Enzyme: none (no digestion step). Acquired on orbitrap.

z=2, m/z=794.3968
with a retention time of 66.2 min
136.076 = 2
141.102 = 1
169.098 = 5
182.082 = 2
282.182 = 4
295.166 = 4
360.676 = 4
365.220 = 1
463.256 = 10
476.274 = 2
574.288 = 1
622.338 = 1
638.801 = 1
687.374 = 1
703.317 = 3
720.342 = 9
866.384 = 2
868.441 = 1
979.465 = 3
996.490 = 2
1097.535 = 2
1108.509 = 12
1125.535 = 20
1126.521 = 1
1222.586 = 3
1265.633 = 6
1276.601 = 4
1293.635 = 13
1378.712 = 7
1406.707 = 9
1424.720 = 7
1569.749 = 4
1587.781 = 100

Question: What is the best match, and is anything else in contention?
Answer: {"RYREDYIEPALY": "firm, 99%"}

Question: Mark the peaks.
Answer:
parent	1587.781
b8	1125.535
b10	1293.635
b8-17	1108.509
y4	463.256
b5	720.342
b11	1406.707
a11	1378.712
a10	1265.633
int. PA	169.098
int. PAL	282.182
b10-17	1276.601
y2	295.166
b9	1222.586
b5-17	703.317
b7-17	979.465
immonium Y	136.076
a8	1097.535
b3	476.274
b7	996.490
b6-17	866.384
y1	182.082
y6-18	687.374
y7	868.441
int. PA-28	141.102
b10-17(2+)	638.801
y5-18	574.288

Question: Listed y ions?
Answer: y1, y2, y4 and y7.

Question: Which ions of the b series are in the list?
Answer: b3, b5, b7, b8, b9, b10 and b11.

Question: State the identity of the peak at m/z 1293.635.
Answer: At m/z 1293.635: b10, corresponding to the first 10 residues (RYREDYIEPA), charge 1+.